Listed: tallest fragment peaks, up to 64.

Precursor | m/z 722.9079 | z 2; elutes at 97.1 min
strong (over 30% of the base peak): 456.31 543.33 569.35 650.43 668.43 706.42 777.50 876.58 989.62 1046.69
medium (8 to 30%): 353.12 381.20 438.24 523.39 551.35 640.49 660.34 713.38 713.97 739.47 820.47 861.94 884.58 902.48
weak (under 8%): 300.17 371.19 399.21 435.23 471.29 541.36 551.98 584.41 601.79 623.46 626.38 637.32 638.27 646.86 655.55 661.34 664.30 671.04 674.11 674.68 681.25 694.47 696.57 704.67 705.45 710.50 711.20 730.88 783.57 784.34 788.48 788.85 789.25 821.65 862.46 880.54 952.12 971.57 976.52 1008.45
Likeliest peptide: ELGVGIVAYSPLAR (prob. 0.99)
Share of listed intensity explained: 74%; Cleavages seen: 7 of 13; Protein match: NADP-dependent oxidoreductase domain-containing protein (AB1Y20_016454, A0AB34IE80); Taxon: Prymnesium parvum; Neutral mass: 1443.801 Da; Residues the ladder does not order: E1-G3, S10-R14
Explained peaks: [(300.17, "b3"), (371.19, "a4"), (381.20, "b4-H2O"), (399.21, "b4"), (438.24, "b5-H2O"), (456.31, "y4 or b5"), (541.36, "a6"), (543.33, "y5"), (551.35, "b6-H2O"), (569.35, "b6"), (640.49, "a7"), (650.43, "b7-H2O"), (668.43, "b7"), (706.42, "y6"), (713.97, "prec-H2O²⁺"), (739.47, "b8"), (777.50, "y7"), (876.58, "y8"), (884.58, "b9-H2O"), (902.48, "b9"), (989.62, "y9"), (1046.69, "y10")]

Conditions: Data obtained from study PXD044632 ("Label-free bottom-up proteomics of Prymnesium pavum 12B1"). The sample was obtained from Prymnesium parvum. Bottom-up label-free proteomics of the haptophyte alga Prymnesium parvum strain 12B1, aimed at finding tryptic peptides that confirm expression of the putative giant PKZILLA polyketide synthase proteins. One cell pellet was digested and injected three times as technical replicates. Conditions of this sample: strain: 12B1; material: lyophilized cell pellet; extract: tryptic peptides (urea/SDS lysate). The digestion used trypsin. Which instrument and fragmentation? Orbitrap Fusion and CID. Low-resolution MS/MS; allow 0.5 m/z on fragment masses.